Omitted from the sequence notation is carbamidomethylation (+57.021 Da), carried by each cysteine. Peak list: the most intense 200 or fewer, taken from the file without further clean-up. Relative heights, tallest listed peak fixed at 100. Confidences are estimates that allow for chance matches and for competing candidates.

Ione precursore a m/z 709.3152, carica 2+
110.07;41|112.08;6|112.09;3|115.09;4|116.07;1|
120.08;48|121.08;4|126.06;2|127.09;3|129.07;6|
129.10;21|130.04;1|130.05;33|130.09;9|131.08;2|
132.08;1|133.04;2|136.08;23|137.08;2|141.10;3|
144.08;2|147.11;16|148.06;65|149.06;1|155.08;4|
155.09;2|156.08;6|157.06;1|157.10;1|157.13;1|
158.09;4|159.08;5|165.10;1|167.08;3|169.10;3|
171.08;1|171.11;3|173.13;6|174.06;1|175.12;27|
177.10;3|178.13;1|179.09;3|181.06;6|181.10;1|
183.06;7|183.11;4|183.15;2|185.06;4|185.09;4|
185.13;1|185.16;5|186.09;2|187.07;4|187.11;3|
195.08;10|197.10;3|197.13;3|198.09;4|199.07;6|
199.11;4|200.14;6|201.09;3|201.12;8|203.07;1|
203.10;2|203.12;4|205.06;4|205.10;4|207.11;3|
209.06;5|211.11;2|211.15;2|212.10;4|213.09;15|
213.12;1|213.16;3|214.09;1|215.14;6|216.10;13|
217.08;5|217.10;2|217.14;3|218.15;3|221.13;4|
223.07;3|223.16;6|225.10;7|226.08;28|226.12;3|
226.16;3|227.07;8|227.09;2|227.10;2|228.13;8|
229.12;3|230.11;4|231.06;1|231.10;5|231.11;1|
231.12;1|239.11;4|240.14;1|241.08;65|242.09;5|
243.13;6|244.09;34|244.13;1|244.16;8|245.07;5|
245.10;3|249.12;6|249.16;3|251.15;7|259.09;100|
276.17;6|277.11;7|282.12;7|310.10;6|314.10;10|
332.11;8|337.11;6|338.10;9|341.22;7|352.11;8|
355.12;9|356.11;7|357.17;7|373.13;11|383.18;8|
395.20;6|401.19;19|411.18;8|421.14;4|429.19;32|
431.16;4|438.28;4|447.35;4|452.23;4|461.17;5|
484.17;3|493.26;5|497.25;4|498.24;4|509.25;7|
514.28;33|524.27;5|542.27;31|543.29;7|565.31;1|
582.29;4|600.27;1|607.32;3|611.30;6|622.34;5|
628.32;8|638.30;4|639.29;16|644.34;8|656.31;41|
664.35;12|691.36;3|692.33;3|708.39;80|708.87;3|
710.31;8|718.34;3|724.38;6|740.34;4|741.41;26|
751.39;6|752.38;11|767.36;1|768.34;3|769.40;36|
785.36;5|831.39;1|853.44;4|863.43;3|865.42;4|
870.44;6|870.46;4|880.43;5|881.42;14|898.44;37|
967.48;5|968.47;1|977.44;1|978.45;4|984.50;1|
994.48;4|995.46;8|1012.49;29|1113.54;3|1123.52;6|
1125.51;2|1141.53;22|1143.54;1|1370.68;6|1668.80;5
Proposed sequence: FGSHINLENEEE [near certain, 99%]
PTMs: none | Elemental formula: C60H88N16O24 | Monoisotopic mass: 1416.6157 Da | Precursor mass error: +0.1 ppm | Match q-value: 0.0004 | Protein: Prefoldin subunit 4 (LOC126910662, A0A2H1VXB2) | Precursor neutral mass: 1416.616 Da
Assignments:
ion	m/z
y(1)	148.06
y(2)	277.11
b(2)	205.10
b(4)	429.19
b(5)	542.27
b(6)	656.31
b(7)	769.40
b(8)	898.44
b(9)	1012.49
b(10)	1141.53
y(1)-H2O	130.05
y(2)-H2O	259.09
b(4)-H2O	411.18
b(5)-H2O	524.27
b(6)-H2O	638.30
b(6)-NH3	639.29
b(7)-H2O	751.39
b(7)-NH3	752.38
b(8)-H2O	880.43
b(8)-NH3	881.42
b(9)-H2O	994.48
b(9)-NH3	995.46
b(10)-H2O	1123.52
a(2)	177.10
a(4)	401.19
a(5)	514.28
a(6)	628.32
a(7)	741.41
a(9)	984.50
internal SH-CO	197.10
internal IN-CO	200.14
internal LE-CO	215.14
internal EN-CO	216.10
internal HI-CO	223.16
internal SH	225.10
internal EN-H2O	226.08
internal IN	228.13
internal LE	243.13
internal EN	244.09
internal HI	251.15
internal GSH	282.12
internal INL	341.22
internal ENE-H2O	355.12
internal NLE	357.17
internal ENE	373.13
internal GSHI	395.20
internal SHIN	452.23
imm. H	110.07
imm. F	120.08
imm. F M+1	121.08
y(1) M+1	149.06
internal EN-CO M+1	217.10

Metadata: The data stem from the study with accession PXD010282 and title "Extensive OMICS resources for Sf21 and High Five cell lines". Species in the dataset: Spodoptera frugiperda and Trichoplusia ni. Recorded for this sample: strain: Sf21; material: cells; extract: tryptic peptides, high pH reversed-phase prefractionated; method: MaxQuant Andromeda peak list, HCD FTMS. Digest: trypsin. Peaks come from MaxQuant's processed lists, in which most multiply charged fragments are given as 1+.